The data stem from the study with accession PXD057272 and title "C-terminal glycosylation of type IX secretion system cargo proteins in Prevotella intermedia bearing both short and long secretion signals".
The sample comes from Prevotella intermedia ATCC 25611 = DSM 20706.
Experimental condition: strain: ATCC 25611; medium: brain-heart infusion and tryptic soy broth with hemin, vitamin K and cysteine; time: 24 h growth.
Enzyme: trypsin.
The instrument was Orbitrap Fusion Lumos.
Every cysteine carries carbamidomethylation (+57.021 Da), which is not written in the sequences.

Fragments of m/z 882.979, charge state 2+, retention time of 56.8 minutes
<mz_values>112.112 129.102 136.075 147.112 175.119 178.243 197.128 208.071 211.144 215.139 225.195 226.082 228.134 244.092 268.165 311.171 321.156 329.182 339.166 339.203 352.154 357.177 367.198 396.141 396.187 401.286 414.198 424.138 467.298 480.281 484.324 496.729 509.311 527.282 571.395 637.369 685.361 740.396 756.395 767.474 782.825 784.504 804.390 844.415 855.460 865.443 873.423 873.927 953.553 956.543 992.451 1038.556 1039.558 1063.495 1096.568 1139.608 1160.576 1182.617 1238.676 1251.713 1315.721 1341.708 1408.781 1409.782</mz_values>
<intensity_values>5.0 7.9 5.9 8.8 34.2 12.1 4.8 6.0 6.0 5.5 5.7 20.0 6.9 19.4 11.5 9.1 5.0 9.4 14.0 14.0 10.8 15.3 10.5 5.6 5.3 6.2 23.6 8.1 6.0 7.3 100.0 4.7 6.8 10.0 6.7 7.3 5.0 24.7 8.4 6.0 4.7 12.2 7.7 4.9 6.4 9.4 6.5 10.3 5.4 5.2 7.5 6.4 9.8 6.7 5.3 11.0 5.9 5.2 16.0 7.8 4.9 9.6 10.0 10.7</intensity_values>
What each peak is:
y1: 147.112
y3: 367.198
y4: 480.281
y6: 740.396
y9: 1038.556
y10: 1139.608
y11: 1238.676
y13: 1408.781
b2: 244.092
b3: 357.177
b4: 414.198
b5: 527.282
y1-H2O: 129.102
b2-H2O: 226.082
b3-H2O: 339.166
b4-H2O: 396.187
a3: 329.182
immonium Y: 136.075
y13 13C: 1409.782
Putative peptide: (+42.01)-NSIGIVTALNPYIGYK (very likely, 85%)
PTMs: acetylation on the N-terminus; Theoretical neutral mass: 1763.9458 Da; Bonds covered: 10 of 15; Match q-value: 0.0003